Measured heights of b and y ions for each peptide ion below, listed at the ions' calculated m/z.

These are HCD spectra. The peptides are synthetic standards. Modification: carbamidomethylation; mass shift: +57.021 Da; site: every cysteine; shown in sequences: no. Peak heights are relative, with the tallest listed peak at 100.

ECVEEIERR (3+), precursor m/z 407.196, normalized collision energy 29
166.114 : 6 <y2++>
175.119 : 12 <y1>
287.177 : 10 <y4++>
290.081 : 1 <b2>
331.220 : 8 <y2>
351.698 : 25 <y5++>
416.220 : 74 <y6++>
465.754 : 100 <y7++>
545.769 : 15 <y8++>

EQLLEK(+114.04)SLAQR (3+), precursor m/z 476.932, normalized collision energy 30
175.119 : 17 <y1>
187.611 : 2 <y3++>
258.108 : 19 <b2>
303.178 : 21 <y2>
371.193 : 7 <b3>
374.215 : 100 <y3>
408.738 : 25 <y6++>
473.259 : 9 <y7++>
484.277 : 2 <b4>
487.299 : 51 <y4>
529.801 : 20 <y8++>
574.331 : 96 <y5>
586.343 : 10 <y9++>
613.319 : 4 <b5>
816.469 : 14 <y6>
945.511 : 15 <y7>

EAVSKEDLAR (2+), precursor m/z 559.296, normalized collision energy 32
175.119 : 12 <y1>
201.087 : 56 <b2>
246.156 : 5 <y2>
300.155 : 10 <b3>
359.240 : 24 <y3>
366.206 : 12 <y6++>
387.187 : 3 <b4>
409.722 : 38 <y7++>
459.256 : 40 <y8++>
474.267 : 21 <y4>
494.775 : 24 <y9++>
603.310 : 55 <y5>
644.325 : 4 <b6>
731.405 : 32 <y6>
759.352 : 4 <b7>
818.437 : 100 <y7>
917.505 : 21 <y8>

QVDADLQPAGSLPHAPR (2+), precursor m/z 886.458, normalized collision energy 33
175.119 : 2 <y1>
228.134 : 4 <b2>
272.172 : 10 <y2>
343.161 : 3 <b3>
343.209 : 4 <y3>
414.198 : 2 <b4>
480.268 : 2 <y4>
501.778 : 4 <y10++>
529.225 : 6 <b5>
577.320 : 21 <y5>
642.309 : 5 <b6>
690.405 : 3 <y6>
770.368 : 3 <b7>
777.437 : 2 <y7>
834.458 : 7 <y8>
905.495 : 5 <y9>
1002.548 : 100 <y10>
1130.607 : 15 <y11>
1243.691 : 8 <y12>
1358.718 : 5 <y13>
1429.755 : 3 <y14>
1544.782 : 4 <y15>

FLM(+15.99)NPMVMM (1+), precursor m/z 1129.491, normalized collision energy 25
408.195 : 23 <b3>
522.238 : 41 <b4>
608.260 : 88 <y5>
619.291 : 7 <b5>
722.303 : 28 <y6>
750.331 : 33 <b6>
849.400 : 100 <b7>
980.440 : 58 <b8>

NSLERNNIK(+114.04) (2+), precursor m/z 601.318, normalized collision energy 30
202.082 : 17 <b2>
261.156 : 100 <y1>
315.166 : 8 <b3>
374.240 : 15 <y2>
414.702 : 6 <b7++>
471.244 : 2 <b8++>
488.283 : 3 <y3>
500.780 : 7 <y7++>
544.296 : 60 <y8++>
600.310 : 6 <b5>
714.353 : 6 <b6>
758.427 : 14 <y5>
828.396 : 27 <b7>
887.469 : 29 <y6>
941.480 : 76 <b8>
1000.553 : 20 <y7>
1087.585 : 6 <y8>

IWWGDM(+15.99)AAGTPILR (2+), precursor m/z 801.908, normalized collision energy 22
175.119 : 4 <y1>
288.203 : 3 <y2>
300.171 : 18 <b2>
486.250 : 7 <b3>
498.340 : 23 <y4>
543.271 : 3 <b4>
599.388 : 4 <y5>
652.327 : 100 <y12++>
656.409 : 18 <y6>
658.298 : 3 <b5>
727.446 : 11 <y7>
745.366 : 17 <y13++>
798.483 : 8 <y8>
805.334 : 2 <b6>
876.371 : 5 <b7>
945.519 : 6 <y9>
947.408 : 7 <b8>
1004.429 : 2 <b9>
1060.546 : 5 <y10>
1105.477 : 8 <b10>
1117.567 : 27 <y11>
1303.646 : 26 <y12>
1315.614 : 1 <b12>
1428.698 : 2 <b13>

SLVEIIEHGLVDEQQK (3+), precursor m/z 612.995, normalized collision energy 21
147.113 : 2 <y1>
201.123 : 35 <b2>
300.192 : 10 <b3>
373.688 : 2 <y6++>
429.234 : 7 <b4>
489.766 : 1 <b9++>
527.270 : 2 <y9++>
542.318 : 3 <b5>
591.791 : 4 <y10++>
595.843 : 2 <b11++>
647.299 : 6 <y5>
648.333 : 15 <y11++>
704.875 : 22 <y12++>
746.368 : 8 <y6>
769.396 : 55 <y13++>
818.931 : 100 <y14++>
916.473 : 1 <y8>
978.525 : 2 <b9>
1091.609 : 3 <b10>

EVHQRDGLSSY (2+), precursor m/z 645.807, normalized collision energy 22
182.081 : 11 <y1>
269.113 : 11 <y2>
356.145 : 11 <y3>
366.177 : 16 <b3>
468.238 : 11 <b8++>
494.236 : 5 <b4>
511.754 : 32 <b9++>
531.752 : 100 <y9++>
555.270 : 37 <b10++>
581.286 : 21 <y10++>
650.337 : 5 <b5>
765.364 : 5 <b6>
797.379 : 11 <y7>
925.437 : 21 <y8>
935.469 : 16 <b8>
1062.496 : 11 <y9>

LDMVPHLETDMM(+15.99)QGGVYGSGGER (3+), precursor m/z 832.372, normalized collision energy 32
175.119 : 13 <y1>
229.118 : 17 <b2>
360.159 : 23 <b3>
418.204 : 5 <y4>
459.227 : 5 <b4>
505.237 : 12 <y5>
562.258 : 55 <y6>
576.274 : 9 <b10++>
641.794 : 3 <b11++>
693.339 : 26 <b6>
725.321 : 100 <y7>
807.852 : 4 <b14++>
824.390 : 31 <y8>
881.411 : 44 <y9>
935.466 : 4 <b8>
938.433 : 79 <y10>
1018.944 : 6 <y19++>
1036.513 : 5 <b9>
1066.491 : 29 <y11>
1151.540 : 24 <b10>
1213.527 : 4 <y12>
1282.581 : 20 <b11>
1429.616 : 10 <b12>

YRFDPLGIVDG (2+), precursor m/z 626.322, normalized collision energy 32
191.066 : 19 <y2>
290.135 : 13 <y3>
320.172 : 1 <b2>
340.164 : 1 <b5++>
425.216 : 12 <b7++>
481.758 : 10 <b8++>
582.267 : 31 <b4>
679.320 : 5 <b5>
792.404 : 14 <b6>
849.425 : 100 <b7>
962.509 : 76 <b8>
1061.578 : 11 <b9>